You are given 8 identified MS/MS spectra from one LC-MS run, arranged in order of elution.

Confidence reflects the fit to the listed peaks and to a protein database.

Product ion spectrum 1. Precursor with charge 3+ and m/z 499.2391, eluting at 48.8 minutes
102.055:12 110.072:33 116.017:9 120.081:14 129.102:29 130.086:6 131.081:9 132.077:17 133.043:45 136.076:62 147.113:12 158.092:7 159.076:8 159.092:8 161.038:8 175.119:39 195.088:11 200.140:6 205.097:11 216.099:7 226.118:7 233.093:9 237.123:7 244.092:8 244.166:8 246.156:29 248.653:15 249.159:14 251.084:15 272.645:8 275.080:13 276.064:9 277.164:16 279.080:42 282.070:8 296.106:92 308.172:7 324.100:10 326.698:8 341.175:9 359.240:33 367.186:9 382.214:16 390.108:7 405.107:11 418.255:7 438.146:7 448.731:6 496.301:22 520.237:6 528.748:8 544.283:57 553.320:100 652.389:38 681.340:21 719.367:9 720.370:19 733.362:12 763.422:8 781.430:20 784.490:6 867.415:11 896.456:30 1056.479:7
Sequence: ASNENLWHPQGSR
Posterior probability: 0.90
Formula: C63H94N22O21
Calculated mass: 1494.6964 Da
Mass error: -0.6 ppm
Residues whose order the peaks leave open: A1-S2, N3-L6, P9-S12
Ion assignments: [(102.055, "imm(E)"), (110.072, "imm(H)"), (131.081, "a2"), (158.092, "y1-17"), (159.076, "b2"), (159.092, "imm(W)"), (175.119, "y1"), (272.645, "y5(2+)"), (341.175, "y6(2+)"), (544.283, "y5"), (681.340, "y6"), (867.415, "y7")]

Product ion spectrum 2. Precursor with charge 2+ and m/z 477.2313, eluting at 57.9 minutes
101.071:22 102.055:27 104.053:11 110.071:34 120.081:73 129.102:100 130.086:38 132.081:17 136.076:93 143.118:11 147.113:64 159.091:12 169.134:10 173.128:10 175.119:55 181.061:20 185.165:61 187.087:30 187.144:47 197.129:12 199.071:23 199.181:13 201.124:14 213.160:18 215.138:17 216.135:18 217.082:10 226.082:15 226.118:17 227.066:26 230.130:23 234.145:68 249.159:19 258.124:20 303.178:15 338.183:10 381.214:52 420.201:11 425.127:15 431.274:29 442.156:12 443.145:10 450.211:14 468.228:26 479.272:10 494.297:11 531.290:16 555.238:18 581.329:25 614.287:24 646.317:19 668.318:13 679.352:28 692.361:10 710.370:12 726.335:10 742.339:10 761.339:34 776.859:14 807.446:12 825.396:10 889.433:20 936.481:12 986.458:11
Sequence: QDESLFSK
Posterior probability: 0.99
Formula: C41H64N10O16
Calculated mass: 952.4502 Da
Mass error: -2.2 ppm
Protein: Uncharacterized protein (DPMN_097162, A0A9D4L9T0)
Position in protein: 9-16
Residues whose order the peaks leave open: none
Ion assignments: [(101.071, "a1"), (102.055, "imm(E)"), (120.081, "imm(F)"), (129.102, "y1-18"), (130.086, "y1-17"), (147.113, "y1"), (216.135, "y2-18"), (226.082, "b2-18"), (227.066, "b2-17"), (234.145, "y2"), (381.214, "y3"), (442.156, "b4-18"), (443.145, "b4-17"), (468.228, "precursor-18(2+)"), (494.297, "y4"), (555.238, "b5-18"), (581.329, "y5"), (692.361, "y6-18"), (710.370, "y6"), (825.396, "y7")]

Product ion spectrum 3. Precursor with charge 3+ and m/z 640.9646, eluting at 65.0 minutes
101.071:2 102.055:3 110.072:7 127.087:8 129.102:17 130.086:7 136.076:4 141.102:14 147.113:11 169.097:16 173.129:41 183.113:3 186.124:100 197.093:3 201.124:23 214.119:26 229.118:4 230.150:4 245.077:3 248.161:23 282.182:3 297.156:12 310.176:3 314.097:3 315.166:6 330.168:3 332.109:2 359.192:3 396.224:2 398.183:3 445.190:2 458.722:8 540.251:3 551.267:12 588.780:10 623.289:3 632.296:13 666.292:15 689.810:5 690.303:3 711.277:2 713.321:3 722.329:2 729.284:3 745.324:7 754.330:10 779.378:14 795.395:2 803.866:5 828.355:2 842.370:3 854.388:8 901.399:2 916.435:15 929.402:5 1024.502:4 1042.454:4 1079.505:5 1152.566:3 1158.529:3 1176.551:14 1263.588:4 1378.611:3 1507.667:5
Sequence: NVTVEDSPYHIDSSETK
Posterior probability: 0.99
Formula: C81H125N21O33
Calculated mass: 1919.8749 Da
Mass error: -1.5 ppm
Protein: Inorganic pyrophosphatase (DPMN_024284, A0A9D4LPG1)
Position in protein: 246-262
Residues whose order the peaks leave open: N1-V2, S13-E15
Ion assignments: [(102.055, "imm(E)"), (110.072, "imm(H)"), (129.102, "y1-18"), (130.086, "y1-17"), (136.076, "imm(Y)"), (147.113, "y1"), (173.129, "int. VT-28"), (183.113, "int. VT-18"), (186.124, "a2"), (197.093, "b2-17"), (201.124, "int. VT"), (214.119, "b2"), (229.118, "int. VE"), (230.150, "y2-18"), (245.077, "int. ED"), (248.161, "y2"), (297.156, "b3-18"), (314.097, "int. EDS-18"), (315.166, "b3"), (330.168, "int. TVE"), (332.109, "int. EDS"), (359.192, "y3-18"), (396.224, "b4-18"), (398.183, "int. PYH"), (445.190, "int. TVED"), (458.722, "y8(2+)"), (540.251, "y9(2+)"), (551.267, "y5"), (588.780, "y10(2+)"), (623.289, "y11-18(2+)"), (632.296, "y11(2+)"), (666.292, "y6"), (689.810, "y12(2+)"), (713.321, "int. PYHIDS"), (754.330, "y13(2+)"), (779.378, "y7"), (803.866, "y14(2+)"), (828.355, "b15-18(2+)"), (854.388, "y15(2+)"), (916.435, "y8"), (1079.505, "y9"), (1176.551, "y10"), (1263.588, "y11"), (1378.611, "y12"), (1507.667, "y13")]

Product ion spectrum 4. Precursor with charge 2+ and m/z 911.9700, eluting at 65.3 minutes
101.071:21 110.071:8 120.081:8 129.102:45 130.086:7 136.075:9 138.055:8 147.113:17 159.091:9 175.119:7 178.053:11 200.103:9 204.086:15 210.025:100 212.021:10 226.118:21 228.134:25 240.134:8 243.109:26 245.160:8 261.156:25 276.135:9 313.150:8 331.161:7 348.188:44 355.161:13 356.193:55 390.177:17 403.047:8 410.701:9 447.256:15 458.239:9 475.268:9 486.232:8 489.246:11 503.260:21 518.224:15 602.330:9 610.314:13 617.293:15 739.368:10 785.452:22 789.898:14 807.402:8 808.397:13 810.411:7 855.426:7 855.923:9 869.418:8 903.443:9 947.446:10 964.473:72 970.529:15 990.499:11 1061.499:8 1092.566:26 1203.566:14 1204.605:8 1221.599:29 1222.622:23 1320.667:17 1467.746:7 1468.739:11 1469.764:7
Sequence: INQFVEKPQEYVSNK
Posterior probability: 0.99
Formula: C82H127N21O26
Calculated mass: 1821.9261 Da
Mass error: -0.4 ppm
Protein: mannose-1-phosphate guanylyltransferase (DPMN_005104, A0A9D4MRI8)
Position in protein: 156-170
Residues whose order the peaks leave open: P8-Q9
Ion assignments: [(101.071, "imm(Q)"), (120.081, "imm(F)"), (129.102, "y1-18"), (130.086, "y1-17"), (136.075, "imm(Y)"), (147.113, "y1"), (226.118, "int. PQ"), (228.134, "b2"), (243.109, "int. NQ"), (261.156, "y2"), (276.135, "int. QF"), (331.161, "y3-17"), (348.188, "y3"), (355.161, "int. PQE"), (356.193, "b3"), (390.177, "int. NQF"), (447.256, "y4"), (475.268, "a4"), (486.232, "b4-17"), (489.246, "int. NQFV"), (503.260, "b4"), (518.224, "int. PQEY"), (602.330, "b5"), (610.314, "y5"), (617.293, "int. PQEYV"), (739.368, "y6"), (789.898, "y13-17(2+)"), (855.426, "y14(2+)"), (855.923, "y14(2+) isotope"), (947.446, "y8-17"), (964.473, "y8"), (1092.566, "y9"), (1221.599, "y10"), (1320.667, "y11"), (1467.746, "y12"), (1468.739, "y12 isotope")]

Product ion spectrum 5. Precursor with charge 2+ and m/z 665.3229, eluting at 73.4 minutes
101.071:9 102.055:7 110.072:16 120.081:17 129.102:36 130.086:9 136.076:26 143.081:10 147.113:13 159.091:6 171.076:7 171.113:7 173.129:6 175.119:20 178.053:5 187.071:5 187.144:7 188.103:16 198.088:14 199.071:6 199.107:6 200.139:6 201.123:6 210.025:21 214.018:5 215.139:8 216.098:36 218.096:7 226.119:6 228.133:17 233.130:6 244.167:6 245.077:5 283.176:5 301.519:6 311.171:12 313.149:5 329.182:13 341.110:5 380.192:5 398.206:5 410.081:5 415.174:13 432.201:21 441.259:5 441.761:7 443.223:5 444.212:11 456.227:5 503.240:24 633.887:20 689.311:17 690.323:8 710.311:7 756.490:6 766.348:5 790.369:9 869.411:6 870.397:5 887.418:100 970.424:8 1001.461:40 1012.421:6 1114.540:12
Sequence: NTLNPTWAPC[Carbamidomethyl]R
Posterior probability: 0.99
Formula: C57H88N18O17S
Calculated mass: 1328.6296 Da
Mass error: +1.3 ppm
Protein: Copine-3 (DPMN_004583, A0A9D4MSX1)
Position in protein: 196-206
Residues whose order the peaks leave open: N1-T2, P9-C10
Ion assignments: [(159.091, "imm(W)"), (171.113, "int. PT-28"), (175.119, "y1"), (187.144, "int. TL-28"), (188.103, "a2"), (198.088, "b2-18"), (199.071, "b2-17"), (199.107, "int. PT"), (200.139, "int. LN-28"), (215.139, "int. TL"), (216.098, "b2"), (228.133, "int. LN"), (311.171, "b3-18"), (313.149, "int. NPT"), (329.182, "b3"), (415.174, "y3-17"), (432.201, "y3"), (443.223, "b4"), (444.212, "y7(2+)"), (456.227, "int. PTWA"), (503.240, "y4"), (689.311, "y5"), (790.369, "y6"), (869.411, "y7-18"), (870.397, "y7-17"), (887.418, "y7"), (1001.461, "y8"), (1114.540, "y9")]

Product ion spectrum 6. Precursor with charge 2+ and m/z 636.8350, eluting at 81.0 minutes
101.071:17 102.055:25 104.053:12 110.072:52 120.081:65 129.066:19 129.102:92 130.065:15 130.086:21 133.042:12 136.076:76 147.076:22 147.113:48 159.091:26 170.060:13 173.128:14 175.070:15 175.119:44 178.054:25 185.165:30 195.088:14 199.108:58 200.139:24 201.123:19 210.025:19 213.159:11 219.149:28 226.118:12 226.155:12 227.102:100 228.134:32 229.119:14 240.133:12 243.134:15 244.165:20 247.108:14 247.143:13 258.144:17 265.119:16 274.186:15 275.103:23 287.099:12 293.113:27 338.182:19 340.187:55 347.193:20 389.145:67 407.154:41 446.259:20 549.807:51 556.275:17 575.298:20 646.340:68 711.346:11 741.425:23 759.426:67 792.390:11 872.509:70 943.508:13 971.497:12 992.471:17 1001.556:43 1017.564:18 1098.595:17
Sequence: SSPELIAEIADK
Posterior probability: 0.99
Formula: C55H93N13O21
Calculated mass: 1271.6609 Da
Mass error: -4.3 ppm
Protein: Sulfotransferase domain-containing protein (DPMN_008061, A0A9D4MUN7)
Position in protein: 219-230
Residues whose order the peaks leave open: I9-D11
Ion assignments: [(102.055, "imm(E)"), (129.102, "y1-18"), (130.086, "y1-17"), (147.076, "a2"), (147.113, "y1"), (175.070, "b2"), (340.187, "int. PEL"), (446.259, "y4"), (549.807, "y10(2+)"), (575.298, "y5"), (646.340, "y6"), (741.425, "y7-18"), (759.426, "y7"), (872.509, "y8"), (1001.556, "y9"), (1098.595, "y10")]

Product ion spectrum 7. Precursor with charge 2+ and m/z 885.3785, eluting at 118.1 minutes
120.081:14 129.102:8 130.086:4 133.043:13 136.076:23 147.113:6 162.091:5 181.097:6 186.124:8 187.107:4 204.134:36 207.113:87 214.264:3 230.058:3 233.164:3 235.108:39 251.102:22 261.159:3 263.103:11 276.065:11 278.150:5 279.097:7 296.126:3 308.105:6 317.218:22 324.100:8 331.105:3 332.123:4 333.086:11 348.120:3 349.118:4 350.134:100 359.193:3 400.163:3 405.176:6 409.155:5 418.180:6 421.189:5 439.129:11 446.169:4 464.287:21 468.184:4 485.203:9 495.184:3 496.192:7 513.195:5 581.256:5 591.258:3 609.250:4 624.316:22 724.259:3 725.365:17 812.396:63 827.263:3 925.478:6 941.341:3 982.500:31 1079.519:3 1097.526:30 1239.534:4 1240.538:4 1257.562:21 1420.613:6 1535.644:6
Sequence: SFDYC[Carbamidomethyl]DGISTC[Carbamidomethyl]FLGK
Posterior probability: 0.99
Formula: C77H112N18O26S2
Calculated mass: 1768.7437 Da
Mass error: -0.7 ppm
Residues whose order the peaks leave open: S1-F2
Ion assignments: [(120.081, "imm(F)"), (129.102, "y1-18"), (130.086, "y1-17"), (133.043, "imm(C(cam))"), (136.076, "imm(Y)"), (147.113, "y1"), (186.124, "y2-18"), (187.107, "y2-17"), (204.134, "y2"), (207.113, "a2"), (233.164, "int. FL-28"), (235.108, "b2"), (251.102, "int. DY-28"), (261.159, "int. FL"), (263.103, "int. FD"), (276.065, "int. C[Carbamidomethyl]D"), (279.097, "int. DY"), (308.105, "int. C[Carbamidomethyl]F"), (317.218, "y3"), (324.100, "int. YC[Carbamidomethyl]"), (331.105, "int. STC[Carbamidomethyl]-18"), (332.123, "b3-18"), (333.086, "int. C[Carbamidomethyl]DG"), (349.118, "int. STC[Carbamidomethyl]"), (350.134, "b3"), (359.193, "int. GIST"), (409.155, "int. TC[Carbamidomethyl]F"), (421.189, "int. C[Carbamidomethyl]FL"), (439.129, "int. DYC[Carbamidomethyl]"), (446.169, "int. C[Carbamidomethyl]DGI"), (464.287, "y4"), (485.203, "a4"), (495.184, "b4-18"), (513.195, "b4"), (624.316, "y5"), (725.365, "y6"), (812.396, "y7"), (827.263, "b7-18"), (925.478, "y8"), (982.500, "y9"), (1079.519, "y10-18"), (1097.526, "y10"), (1240.538, "y11-17"), (1257.562, "y11"), (1420.613, "y12"), (1535.644, "y13")]

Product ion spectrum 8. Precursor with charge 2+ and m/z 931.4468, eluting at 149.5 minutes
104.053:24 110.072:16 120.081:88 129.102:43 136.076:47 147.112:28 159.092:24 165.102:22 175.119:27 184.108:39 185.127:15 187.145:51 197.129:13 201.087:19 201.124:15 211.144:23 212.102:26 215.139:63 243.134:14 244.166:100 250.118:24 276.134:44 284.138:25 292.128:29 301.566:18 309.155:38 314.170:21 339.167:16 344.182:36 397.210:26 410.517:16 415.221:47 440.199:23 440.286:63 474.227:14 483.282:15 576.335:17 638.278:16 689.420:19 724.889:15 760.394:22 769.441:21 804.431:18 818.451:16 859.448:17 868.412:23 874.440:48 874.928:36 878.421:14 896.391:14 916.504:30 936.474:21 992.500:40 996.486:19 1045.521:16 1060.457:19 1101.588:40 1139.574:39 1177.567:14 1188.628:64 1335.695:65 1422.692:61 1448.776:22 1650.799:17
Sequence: NPPMPWFGMDIGGTLTK
Posterior probability: 0.99
Formula: C85H128N20O23S2
Calculated mass: 1860.8903 Da
Mass error: -6.0 ppm
Protein: pantothenate kinase (DPMN_092375, A0A9D4L1V8)
Position in protein: 18-34
Residues whose order the peaks leave open: P5-W6, G8-D10, G12-T16
Ion assignments: [(104.053, "imm(M)"), (120.081, "imm(F)"), (129.102, "y1-18"), (147.112, "y1"), (159.092, "imm(W)"), (184.108, "a2"), (212.102, "b2"), (292.128, "b3-17"), (309.155, "b3"), (440.199, "b4"), (576.335, "y6"), (689.420, "y7"), (874.440, "y16(2+)"), (992.500, "y10"), (1139.574, "y11"), (1422.692, "y13"), (1650.799, "y15")]

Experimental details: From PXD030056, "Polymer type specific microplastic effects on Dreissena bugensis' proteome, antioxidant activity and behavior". Organism(s): Dreissena rostriformis bugensis. The proteins had been digested by trypsin. MS instrument: Q Exactive HF-X.